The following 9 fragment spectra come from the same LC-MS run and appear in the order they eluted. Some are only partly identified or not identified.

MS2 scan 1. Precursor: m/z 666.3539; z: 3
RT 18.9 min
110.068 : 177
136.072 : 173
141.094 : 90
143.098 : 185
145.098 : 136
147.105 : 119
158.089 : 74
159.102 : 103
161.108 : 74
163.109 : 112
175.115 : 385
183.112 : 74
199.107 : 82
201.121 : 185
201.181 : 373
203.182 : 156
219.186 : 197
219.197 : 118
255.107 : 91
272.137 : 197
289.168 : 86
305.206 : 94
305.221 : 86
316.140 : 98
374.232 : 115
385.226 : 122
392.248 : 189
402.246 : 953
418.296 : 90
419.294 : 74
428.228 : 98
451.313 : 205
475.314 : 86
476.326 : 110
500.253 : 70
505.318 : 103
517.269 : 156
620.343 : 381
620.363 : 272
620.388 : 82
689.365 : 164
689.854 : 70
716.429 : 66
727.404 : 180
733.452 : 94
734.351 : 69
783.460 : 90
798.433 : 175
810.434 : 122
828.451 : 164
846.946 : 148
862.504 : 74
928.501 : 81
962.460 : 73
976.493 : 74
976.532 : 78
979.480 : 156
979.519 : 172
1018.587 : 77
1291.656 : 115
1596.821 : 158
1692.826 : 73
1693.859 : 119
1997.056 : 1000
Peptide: [iTRAQ8plex]-SLDIERPTYTN[Deamidated]LNR
Match confidence: probable, 85%
Not ruled out: none found
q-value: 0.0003; Residues whose order the peaks leave open: L2-D3, P7-T10, N13-R14
What each peak is:
272.14	y2-NH3+
289.17	y2+
385.23	y3-NH3+
392.25	b1+
402.25	y3+
500.25	y4-NH3+
517.27	y4+
620.36	b3+
689.37	y11++
733.45	b4+
798.43	b11++
862.50	b5+
962.46	y8-NH3+
979.48	y8+
1018.59	b6+

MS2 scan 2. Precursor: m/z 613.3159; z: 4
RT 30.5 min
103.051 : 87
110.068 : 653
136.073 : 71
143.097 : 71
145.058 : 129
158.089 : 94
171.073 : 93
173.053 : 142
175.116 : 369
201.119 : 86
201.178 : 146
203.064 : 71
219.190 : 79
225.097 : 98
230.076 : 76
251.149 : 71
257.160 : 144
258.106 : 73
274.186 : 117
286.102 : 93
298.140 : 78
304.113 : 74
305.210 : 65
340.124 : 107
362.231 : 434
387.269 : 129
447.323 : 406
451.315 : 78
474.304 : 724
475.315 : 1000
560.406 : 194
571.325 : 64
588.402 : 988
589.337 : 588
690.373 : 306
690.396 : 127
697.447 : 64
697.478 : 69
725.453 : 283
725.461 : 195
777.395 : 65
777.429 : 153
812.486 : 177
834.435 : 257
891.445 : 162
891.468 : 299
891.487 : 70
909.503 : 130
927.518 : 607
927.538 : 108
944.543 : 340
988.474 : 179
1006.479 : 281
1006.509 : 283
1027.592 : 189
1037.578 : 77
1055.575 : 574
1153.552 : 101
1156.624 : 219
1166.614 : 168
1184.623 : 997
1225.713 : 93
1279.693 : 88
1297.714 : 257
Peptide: [iTRAQ8plex]-GLLHSDQQLFN[Deamidated]GGSTDSIVR picked at isotope +1
Match confidence: likely, 70%
Not ruled out: [iTRAQ8plex]-GLLHSDQELFNGGSTDSLVR picked at isotope +1 - unlikely, 10%; [iTRAQ8plex]-GLLHSDQQ[Deamidated]LFN[Deamidated]GGSTDSIVR - unlikely, 5%
What each peak is for the leading candidate:
110.07	H immonium
158.09	y1-NH3+
173.05	int(N[Deamidated]G)
175.12	y1+
203.06	int(SD)
225.10	int(HS)
230.08	int(N[Deamidated]GG)
251.15	int(LH)
257.16	y2-NH3+
274.19	y2+
286.10	int(STD-H2O)
304.11	int(STD)
305.21	whole tag
340.12	int(HSD)
362.23	b1+
387.27	y3+
447.32	a2+
474.30	y4+
475.32	b2+
560.41	a3+
571.33	y5-H2O+
588.40	b3+
589.34	y5+
690.37	y6+
725.46	b4+
777.40	y7+
812.49	b5+
834.44	y8+
891.45	y9+
909.50	b6-H2O+
927.52	b6+
988.47	b16++
1006.48	y10+
1037.58	b7-H2O+
1055.58	b7+
1153.55	y11+
1166.61	b8-NH3+
1279.69	b9-NH3+

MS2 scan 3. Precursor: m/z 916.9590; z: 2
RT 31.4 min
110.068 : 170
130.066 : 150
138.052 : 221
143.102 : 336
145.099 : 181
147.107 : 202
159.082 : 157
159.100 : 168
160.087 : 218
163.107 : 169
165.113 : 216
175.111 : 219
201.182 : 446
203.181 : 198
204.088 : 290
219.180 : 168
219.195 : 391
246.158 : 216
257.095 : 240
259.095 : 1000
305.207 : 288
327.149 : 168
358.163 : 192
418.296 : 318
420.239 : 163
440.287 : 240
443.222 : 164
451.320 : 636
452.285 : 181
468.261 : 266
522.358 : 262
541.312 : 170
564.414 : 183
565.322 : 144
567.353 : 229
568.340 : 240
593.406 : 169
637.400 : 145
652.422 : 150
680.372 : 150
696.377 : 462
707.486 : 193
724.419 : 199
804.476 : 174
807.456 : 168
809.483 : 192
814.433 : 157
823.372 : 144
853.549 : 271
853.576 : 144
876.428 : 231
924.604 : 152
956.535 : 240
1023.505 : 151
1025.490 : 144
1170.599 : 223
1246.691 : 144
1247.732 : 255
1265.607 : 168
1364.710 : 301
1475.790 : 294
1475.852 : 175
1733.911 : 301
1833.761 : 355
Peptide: none found

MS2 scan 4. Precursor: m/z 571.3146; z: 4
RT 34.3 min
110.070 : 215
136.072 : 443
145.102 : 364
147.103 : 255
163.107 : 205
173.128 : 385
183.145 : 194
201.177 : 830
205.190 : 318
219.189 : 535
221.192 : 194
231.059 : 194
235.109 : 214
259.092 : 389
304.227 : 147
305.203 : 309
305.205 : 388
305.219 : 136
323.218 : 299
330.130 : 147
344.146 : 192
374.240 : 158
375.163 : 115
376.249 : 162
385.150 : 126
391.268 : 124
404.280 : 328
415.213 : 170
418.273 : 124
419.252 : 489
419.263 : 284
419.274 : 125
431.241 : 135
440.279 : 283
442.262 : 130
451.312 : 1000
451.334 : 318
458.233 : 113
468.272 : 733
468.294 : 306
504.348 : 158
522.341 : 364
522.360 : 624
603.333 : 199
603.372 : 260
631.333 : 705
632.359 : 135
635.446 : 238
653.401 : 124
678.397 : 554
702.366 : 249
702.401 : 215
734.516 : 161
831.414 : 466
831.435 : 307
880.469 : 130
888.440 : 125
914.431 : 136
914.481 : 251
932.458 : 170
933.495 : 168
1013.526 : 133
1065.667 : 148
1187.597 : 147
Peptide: [iTRAQ8plex]-YYAETVSSLNDVLAK[iTRAQ8plex] picked at isotope +1
Match confidence: likely, 80%
Not ruled out: [iTRAQ8plex]-YYAETVSSLN[Deamidated]DVLAK[iTRAQ8plex] - unlikely, 15%
Deamidation and a 13C precursor both add about 1 Da.
What each peak is for the leading candidate:
136.07	Y immonium
440.28	a1+
451.31	y1+
468.27	b1+
522.36	y2+
603.33	a2+
631.33	b2+
635.45	y3+
702.37	b3+
734.52	y4+
831.41	b4+
914.43	b5-H2O+
932.46	b5+
1013.53	b6-H2O+
1187.60	b8-H2O+

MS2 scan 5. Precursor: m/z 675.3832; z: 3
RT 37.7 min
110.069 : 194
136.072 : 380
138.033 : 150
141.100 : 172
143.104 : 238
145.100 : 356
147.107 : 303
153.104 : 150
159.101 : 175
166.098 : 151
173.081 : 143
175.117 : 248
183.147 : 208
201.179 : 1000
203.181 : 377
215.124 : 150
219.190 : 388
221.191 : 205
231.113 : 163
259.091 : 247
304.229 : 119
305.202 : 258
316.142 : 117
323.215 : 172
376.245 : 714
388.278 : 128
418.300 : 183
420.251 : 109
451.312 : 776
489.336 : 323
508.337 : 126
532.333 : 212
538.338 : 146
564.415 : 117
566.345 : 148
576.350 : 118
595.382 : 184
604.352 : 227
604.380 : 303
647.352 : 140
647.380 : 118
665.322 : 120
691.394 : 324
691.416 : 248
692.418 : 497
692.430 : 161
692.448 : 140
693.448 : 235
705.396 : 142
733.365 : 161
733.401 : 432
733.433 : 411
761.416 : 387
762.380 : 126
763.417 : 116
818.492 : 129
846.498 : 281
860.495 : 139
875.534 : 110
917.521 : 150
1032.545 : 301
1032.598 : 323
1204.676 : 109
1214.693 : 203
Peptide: [iTRAQ8plex]-ALDEIADISVPGSK[iTRAQ8plex] picked at isotope +1
Match confidence: confident, 99%
Not ruled out: none found
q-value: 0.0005; Residues whose order the peaks leave open: I8-V10, G12-S13
What each peak is:
376.25	b1+
451.31	y1+
489.34	b2+
595.38	y3+
604.35	b3+
692.43	y4+
733.40	b4+
818.49	a5+
846.50	b5+
917.52	b6+
1032.55	b7+

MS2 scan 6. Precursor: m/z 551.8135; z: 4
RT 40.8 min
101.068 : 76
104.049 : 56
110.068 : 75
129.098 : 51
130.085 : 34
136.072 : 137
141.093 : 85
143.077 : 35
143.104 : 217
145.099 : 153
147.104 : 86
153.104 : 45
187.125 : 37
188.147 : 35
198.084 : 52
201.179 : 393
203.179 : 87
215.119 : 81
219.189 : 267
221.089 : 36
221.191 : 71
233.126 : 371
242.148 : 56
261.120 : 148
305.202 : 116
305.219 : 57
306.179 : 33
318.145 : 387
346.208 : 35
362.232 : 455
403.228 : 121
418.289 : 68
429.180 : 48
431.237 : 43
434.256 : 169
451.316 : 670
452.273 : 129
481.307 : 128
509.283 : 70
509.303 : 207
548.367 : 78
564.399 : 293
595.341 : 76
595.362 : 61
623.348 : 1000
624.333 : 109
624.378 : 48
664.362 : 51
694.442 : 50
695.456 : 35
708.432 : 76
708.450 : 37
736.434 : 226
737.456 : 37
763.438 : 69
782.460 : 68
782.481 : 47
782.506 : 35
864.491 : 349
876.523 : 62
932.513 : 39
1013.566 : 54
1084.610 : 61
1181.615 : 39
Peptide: [iTRAQ8plex]-GFNIQPYGIQSMLK[iTRAQ8plex]
Match confidence: confident, 99%
Not ruled out: none found
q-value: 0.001; Residues whose order the peaks leave open: P6-G8, I9-Q10
What each peak is:
318.15	int(PYG)
362.23	b1+
451.32	y1+
481.31	a2+
509.30	b2+
564.40	y2+
595.34	a3+
623.35	b3+
695.46	y3+
708.43	a4+
736.43	b4+
782.46	y11-H2O++
782.48	y4+
864.49	b5+
1181.62	b8+

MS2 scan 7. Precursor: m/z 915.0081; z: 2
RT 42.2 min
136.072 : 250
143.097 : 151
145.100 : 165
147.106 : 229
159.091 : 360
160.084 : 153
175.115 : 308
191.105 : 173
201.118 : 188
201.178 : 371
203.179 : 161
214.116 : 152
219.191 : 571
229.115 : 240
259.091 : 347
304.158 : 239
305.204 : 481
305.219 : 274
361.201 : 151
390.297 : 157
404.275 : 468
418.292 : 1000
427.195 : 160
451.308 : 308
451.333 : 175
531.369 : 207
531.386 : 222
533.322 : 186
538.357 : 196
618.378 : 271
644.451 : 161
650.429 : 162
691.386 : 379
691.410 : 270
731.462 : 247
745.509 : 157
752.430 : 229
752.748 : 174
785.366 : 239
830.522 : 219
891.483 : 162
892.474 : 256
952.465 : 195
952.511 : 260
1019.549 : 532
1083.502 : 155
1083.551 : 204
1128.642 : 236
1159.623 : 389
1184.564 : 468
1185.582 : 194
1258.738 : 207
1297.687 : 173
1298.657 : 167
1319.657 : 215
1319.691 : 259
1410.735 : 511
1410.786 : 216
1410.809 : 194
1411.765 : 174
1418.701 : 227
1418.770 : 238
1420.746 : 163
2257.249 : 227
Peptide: [iTRAQ8plex]-IILTMPSYTSLER picked at isotope +1
Match confidence: confident, 99%
Not ruled out: none found
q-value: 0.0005; Residues whose order the peaks leave open: P6-S10
What each peak is:
136.07	Y immonium
175.12	y1+
304.16	y2+
390.30	a1+
418.29	b1+
531.39	b2+
644.45	b3+
745.51	b4+
952.47	y8+
1083.50	y9+
1184.56	y10+
1410.74	y12+
1411.77	b10+

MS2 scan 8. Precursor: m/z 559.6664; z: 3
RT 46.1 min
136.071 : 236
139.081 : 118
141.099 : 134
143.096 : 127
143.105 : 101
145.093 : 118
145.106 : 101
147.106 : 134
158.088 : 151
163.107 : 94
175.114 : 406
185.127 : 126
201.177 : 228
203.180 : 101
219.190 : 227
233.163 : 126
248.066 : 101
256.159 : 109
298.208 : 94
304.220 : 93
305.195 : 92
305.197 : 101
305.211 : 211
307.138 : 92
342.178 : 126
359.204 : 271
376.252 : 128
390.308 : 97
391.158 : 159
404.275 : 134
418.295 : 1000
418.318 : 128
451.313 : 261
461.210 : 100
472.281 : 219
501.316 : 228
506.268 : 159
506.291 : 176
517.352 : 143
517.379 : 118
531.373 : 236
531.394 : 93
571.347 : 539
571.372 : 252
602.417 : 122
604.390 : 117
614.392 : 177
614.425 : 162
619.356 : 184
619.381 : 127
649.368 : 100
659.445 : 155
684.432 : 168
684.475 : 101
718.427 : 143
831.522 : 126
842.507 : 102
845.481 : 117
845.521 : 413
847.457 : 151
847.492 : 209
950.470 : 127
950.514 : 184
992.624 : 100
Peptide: [iTRAQ8plex]-IIAGADFIVIPSR picked at isotope +1
Match confidence: confident, 99%
Not ruled out: none found
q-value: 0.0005; Residues whose order the peaks leave open: A5-D6, P11-R13
What each peak is:
305.21	whole tag
342.18	y3-NH3+
359.20	y3+
390.31	a1+
391.16	int(GADF)
418.30	b1+
472.28	y4+
531.37	b2+
571.35	y5+
602.42	b3+
659.45	b4+
684.43	y6+
831.52	y7+

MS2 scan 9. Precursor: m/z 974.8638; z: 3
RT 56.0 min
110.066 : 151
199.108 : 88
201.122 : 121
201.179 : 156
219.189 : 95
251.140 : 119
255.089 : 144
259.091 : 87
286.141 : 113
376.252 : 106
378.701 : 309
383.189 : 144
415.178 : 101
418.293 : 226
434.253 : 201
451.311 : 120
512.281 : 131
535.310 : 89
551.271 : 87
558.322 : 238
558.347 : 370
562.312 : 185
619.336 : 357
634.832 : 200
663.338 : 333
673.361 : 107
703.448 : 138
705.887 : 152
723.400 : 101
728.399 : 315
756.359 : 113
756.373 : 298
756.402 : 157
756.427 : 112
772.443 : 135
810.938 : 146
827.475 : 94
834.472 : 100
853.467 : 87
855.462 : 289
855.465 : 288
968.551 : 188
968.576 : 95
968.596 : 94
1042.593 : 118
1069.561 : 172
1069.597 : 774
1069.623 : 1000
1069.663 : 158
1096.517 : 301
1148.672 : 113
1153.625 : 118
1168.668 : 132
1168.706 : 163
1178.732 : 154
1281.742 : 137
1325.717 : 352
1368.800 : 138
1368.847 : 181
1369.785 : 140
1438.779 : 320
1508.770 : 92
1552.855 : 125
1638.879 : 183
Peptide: [iTRAQ8plex]-EAGGHVIGQDGLISLVPTVVDLVGNR picked at isotope +3
Match confidence: confident, 99%
Not ruled out: none found
Residues whose order the peaks leave open: A2-G3, G8-Q9, P17-V19, D21-R26
What each peak is:
286.14	int(DGL)
378.70	b5++
434.25	b1+
535.31	y10++
562.31	b3+
619.34	b4+
634.83	b10++
663.34	b11++
673.36	y6+
728.40	a5+
756.40	b5+
772.44	y7+
810.94	b14-H2O++
855.46	b6+
968.55	b7+
1069.60	y10+
1153.63	b9+
1168.67	y11+
1281.74	y12+
1368.80	y13+
1438.78	b12+
1638.88	b14+

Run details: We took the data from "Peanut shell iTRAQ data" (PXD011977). Taxonomy: Arachis hypogaea. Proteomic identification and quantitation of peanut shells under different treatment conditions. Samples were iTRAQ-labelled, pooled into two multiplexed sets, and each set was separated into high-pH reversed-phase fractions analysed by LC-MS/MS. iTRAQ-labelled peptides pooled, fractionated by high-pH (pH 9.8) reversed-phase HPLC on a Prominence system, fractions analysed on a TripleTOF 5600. Conditions of this sample: run type: fraction series; material: shell; extract: high-pH reversed-phase peptide fraction; itraq channels: mixed treatment conditions. The protein sample was treated with trypsin for digestion. Measurements were performed with TripleTOF 5600 as the instrument.